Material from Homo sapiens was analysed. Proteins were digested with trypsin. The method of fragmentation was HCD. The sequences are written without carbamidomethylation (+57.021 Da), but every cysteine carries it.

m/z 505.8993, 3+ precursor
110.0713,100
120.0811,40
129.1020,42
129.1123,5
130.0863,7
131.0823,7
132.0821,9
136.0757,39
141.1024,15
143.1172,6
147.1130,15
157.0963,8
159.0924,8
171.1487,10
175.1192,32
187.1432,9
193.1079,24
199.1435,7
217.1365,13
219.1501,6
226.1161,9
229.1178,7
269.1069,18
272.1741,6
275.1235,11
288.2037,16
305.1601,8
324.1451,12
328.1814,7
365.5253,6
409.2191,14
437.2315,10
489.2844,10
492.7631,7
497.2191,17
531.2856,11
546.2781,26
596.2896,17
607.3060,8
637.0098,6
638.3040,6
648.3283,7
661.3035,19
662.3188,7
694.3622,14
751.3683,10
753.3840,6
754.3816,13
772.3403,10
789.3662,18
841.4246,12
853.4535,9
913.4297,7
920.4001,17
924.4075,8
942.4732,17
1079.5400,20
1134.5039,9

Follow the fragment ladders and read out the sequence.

The precursor has m/z 505.8993 and charge 3+, which gives a neutral mass of 1514.676 Da.

y ladder from the C-terminus, baseline water + proton = 19.018:
y1 175.1192: +156.1014 = R
y3 409.2191: +234.0999 = possibly A + Y, or F + S, or H + P (order not shown)
y4 546.2781: +137.0590 = H
y5 661.3035: +115.0254 = D
y6 789.3662: +128.0627 = Q
y7 920.4001: +131.0339 = M
y9 1134.5039: +214.1038 = possibly D + V (order not shown)
What remains between the final y ion and the whole peptide (MH+)? 381.18 = a stretch that the mass alone does not identify

b ladder, read from the N-terminal end, beginning with a proton (1.007):
b2 269.1069: +268.0996 = possibly H + M (order not shown)
b4 497.2191: +228.1122 = possibly D + L/I, or E + V, or M + P (order not shown)
b5 596.2896: +99.0705 = V

The complement of y 1134.5039 lies 113.08 from b 269.1069: L/I
The complement of y 1134.5039 lies 115.03 from b 497.2191: D

Result: <268.0996>LDVMQDH<234.0999>R, incomplete where a mass is shown. Each L may be isoleucine.

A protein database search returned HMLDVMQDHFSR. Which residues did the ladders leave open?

268.0996 = HM (calculated 268.099)
234.0999 = FS (calculated 234.100)
Calculated mass 1514.676 Da; observed 1514.676 Da.

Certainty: very strong
Interpreted peaks: imm. H = 110.0713 | imm. F = 120.0811 | y1 = 175.1192 | y4 = 546.2781 | y5 = 661.3035 | b2 = 269.1069 | y6 = 789.3662 | b4 = 497.2191 | b5 = 596.2896 | y7 = 920.4001 | y3 = 409.2191 | y6-NH3 = 772.3403 | y9 = 1134.5039 | LD internal = 229.1178 | imm. R = 129.1123